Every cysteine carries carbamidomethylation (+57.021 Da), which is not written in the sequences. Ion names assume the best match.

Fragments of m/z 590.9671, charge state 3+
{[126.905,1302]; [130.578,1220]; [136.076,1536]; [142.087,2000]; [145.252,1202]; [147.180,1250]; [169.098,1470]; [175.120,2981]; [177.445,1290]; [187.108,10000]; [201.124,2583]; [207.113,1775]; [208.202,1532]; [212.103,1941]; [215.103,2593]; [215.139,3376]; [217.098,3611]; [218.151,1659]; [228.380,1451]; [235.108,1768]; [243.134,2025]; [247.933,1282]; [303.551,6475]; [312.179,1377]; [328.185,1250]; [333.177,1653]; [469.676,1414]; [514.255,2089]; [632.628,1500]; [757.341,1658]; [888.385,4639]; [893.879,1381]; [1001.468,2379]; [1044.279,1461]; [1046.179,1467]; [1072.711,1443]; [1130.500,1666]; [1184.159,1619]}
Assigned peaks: y1 +R at 175.120 | y2 +H at 312.179 | y4 +MA at 514.255 | y6 +NE at 757.341 | y7 +M at 888.385 | y8 +I at 1001.468 | y9 +E at 1130.500 | b2 +DV at 215.103 | b3 +L at 328.185 | a2 at 187.108
Candidate: DVLTVLEIMNEMAHR 99%
Monoisotopic mass: 1769.8804 Da; Intensity explained: 37%; Residues the ladder does not order: D1-V2, T4-L6, N10-E11, M12-A13

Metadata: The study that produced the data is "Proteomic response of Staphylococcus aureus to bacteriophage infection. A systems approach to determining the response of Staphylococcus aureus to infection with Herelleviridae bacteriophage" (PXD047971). The specimen is from Staphylococcus aureus. The protease used was trypsin. MS/MS acquired on Q Exactive HF.